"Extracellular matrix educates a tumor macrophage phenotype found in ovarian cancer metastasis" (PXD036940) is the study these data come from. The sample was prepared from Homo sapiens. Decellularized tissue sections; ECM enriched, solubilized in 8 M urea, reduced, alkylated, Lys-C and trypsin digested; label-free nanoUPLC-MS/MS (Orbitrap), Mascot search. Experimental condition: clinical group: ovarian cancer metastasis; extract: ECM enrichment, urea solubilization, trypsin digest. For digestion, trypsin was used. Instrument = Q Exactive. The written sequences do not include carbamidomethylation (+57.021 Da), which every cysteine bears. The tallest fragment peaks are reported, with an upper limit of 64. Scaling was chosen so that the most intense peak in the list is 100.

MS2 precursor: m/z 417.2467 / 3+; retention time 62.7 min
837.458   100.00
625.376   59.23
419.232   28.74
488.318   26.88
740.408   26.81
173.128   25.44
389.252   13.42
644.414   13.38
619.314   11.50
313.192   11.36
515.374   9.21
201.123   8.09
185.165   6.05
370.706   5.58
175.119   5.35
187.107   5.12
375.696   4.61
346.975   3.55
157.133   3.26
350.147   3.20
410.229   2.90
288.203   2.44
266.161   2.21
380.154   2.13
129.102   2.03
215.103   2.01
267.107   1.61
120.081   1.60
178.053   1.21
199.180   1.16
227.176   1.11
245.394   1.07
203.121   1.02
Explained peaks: a(2) (173.13), y(1) (175.12), int LL-CO (199.18), b(2) (201.12), int LL (227.18), y(5)(2+) (313.19), int PDH (350.15), y(6)(2+) (370.71), y(3) (389.25), y(7)-H2O(2+) (410.23), y(7)(2+) (419.23), y(4) (488.32), y(5) (625.38), y(6) (740.41), y(7) (837.46)
Rank 1: SLLVPDHVITR, secure, 98%
Formula: C56H96N16O16 | Explained intensity: 81% | Bond coverage: 7 of 10 | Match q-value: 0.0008 | From protein: Adenylate kinase 4, mitochondrial (AK4, P27144) | Protein positions: 61-71 | Protein's organism: Homo sapiens | Stretches of unproven order: S1-L2, L3-V4, I9-T10